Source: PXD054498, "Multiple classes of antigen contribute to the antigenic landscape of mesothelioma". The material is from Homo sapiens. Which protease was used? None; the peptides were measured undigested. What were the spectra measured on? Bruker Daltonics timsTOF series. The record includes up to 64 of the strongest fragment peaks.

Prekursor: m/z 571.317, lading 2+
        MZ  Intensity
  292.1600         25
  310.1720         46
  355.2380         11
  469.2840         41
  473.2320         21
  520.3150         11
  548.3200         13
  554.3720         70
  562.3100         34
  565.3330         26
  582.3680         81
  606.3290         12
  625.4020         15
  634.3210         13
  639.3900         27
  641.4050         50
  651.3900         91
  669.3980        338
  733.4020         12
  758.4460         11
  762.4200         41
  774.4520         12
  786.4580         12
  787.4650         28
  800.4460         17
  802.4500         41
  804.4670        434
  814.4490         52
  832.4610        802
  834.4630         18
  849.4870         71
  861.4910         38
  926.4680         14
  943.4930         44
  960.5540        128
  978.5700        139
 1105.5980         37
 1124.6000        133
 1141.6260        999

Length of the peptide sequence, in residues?
It contains 9 residues.

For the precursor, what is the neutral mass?
M = (m/z − 1.00728) × 2 = 1140.619 Da.

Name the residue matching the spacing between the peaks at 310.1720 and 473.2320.
The gap is 163.0600, which matches tyrosine (Y), residue mass 163.0633.

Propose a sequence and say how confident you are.
VVRNISYKY
Certainty: 0.99

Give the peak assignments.
292.16 y2-H2O, 310.17 y2, 355.24 b3, 469.28 b4, 473.23 y3, 554.37 a5, 562.31 precursor-H2O++, 582.37 b5, 641.41 a6, 651.39 b6-H2O, 669.40 b6, 804.47 a7, 814.45 b7-H2O, 832.46 b7, 926.47 y7-NH3, 943.49 y7, 960.55 b8, 1141.63 precursor

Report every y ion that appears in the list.
y2, y3 and y7.

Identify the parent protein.
Proteasome subunit beta type-9 (PSMB9, P28065), residues 102 to 110.